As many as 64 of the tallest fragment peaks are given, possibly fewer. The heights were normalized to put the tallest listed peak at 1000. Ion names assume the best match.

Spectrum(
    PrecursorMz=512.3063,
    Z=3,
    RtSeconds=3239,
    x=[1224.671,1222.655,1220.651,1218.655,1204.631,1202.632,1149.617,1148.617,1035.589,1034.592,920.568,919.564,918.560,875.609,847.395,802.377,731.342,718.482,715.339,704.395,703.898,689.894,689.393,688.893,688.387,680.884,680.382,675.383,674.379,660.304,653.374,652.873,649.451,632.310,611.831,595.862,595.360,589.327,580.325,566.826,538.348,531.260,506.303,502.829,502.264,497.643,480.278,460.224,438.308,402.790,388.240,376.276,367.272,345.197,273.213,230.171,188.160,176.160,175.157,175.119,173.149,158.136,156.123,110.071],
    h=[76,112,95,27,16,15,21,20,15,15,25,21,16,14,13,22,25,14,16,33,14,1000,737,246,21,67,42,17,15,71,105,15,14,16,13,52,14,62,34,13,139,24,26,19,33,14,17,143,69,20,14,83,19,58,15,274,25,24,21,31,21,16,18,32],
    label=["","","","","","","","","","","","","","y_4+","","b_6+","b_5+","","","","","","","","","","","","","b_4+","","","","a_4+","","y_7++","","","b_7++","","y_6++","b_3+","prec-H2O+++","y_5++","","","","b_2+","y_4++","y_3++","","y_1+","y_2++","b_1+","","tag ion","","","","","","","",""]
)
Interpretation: (+229.16)-DDAEAAK(+229.16)K(+229.16) (prob. 99%)
Modifications: a TMT 6/10/11-plex tag on the N-terminus, a TMT 6/10/11-plex tag on K7 and a TMT 6/10/11-plex tag on K8
Elemental formula: C58[13C]12H118N13[15N]3O21
Mass error: -0.0 ppm
Matched intensity: 26%
Protein match: Large ribosomal subunit protein bL12 (rplL, Q31QK6)
Position in protein: 109-116
Observed mass: 1533.897 Da
Residues whose order the peaks leave open: none

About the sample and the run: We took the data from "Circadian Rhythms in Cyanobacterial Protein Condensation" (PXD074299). Derived from Synechococcus elongatus PCC 7942 = FACHB-805. Recorded for this sample: strain: PCC 7942; time: dawn; extract: soluble supernatant fraction. Enzyme used for proteolysis: trypsin. Instrument: Orbitrap Fusion Lumos (fragmentation by HCD).